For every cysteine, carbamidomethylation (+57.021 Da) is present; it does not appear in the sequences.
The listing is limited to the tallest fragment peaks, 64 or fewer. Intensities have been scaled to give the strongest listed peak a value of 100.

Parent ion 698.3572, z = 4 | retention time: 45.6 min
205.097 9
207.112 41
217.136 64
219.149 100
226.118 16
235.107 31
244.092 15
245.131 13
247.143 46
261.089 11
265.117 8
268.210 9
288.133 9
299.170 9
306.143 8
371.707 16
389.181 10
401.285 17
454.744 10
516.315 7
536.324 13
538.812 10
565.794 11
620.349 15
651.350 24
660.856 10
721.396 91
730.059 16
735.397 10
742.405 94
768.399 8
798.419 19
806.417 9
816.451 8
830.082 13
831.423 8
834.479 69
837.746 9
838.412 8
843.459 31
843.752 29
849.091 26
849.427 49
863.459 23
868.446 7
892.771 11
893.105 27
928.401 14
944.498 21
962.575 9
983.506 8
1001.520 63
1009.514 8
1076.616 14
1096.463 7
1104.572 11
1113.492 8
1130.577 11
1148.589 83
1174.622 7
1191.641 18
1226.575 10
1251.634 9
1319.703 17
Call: LMQDDNRGLEQGIQDNKITANLFR via the M+1 peak (prob. 0.90)
Elemental formula: C117H193N37O40S; Share of listed intensity explained: 33%; Backbone bonds with an ion: 9 of 23; Measured neutral mass: 2789.400 Da (M+1 peak); Residues whose order the peaks leave open: Q3-I13, A20-R24
Ion assignments: 217.14 [a2], 245.13 [b2], 299.17 [internal QGI], 538.81 [y9^2+], 620.35 [y5], 651.35 [y11-H2O^2+], 721.40 [y6], 834.48 [y7], 849.09 [y22^3+], 849.43 [y22^3+ iso1], 892.77 [y23^3+], 893.11 [y23^3+ iso1], 962.58 [y8], 1076.62 [y9], 1174.62 [y10-NH3], 1191.64 [y10], 1319.70 [y11]

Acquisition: The sample was prepared from Homo sapiens. Sample conditions: strain: MDA-MB-231; material: conditioned medium (secretome); method: SILAC, Q Exactive. Proteolysis: trypsin. Fragmentation method: HCD.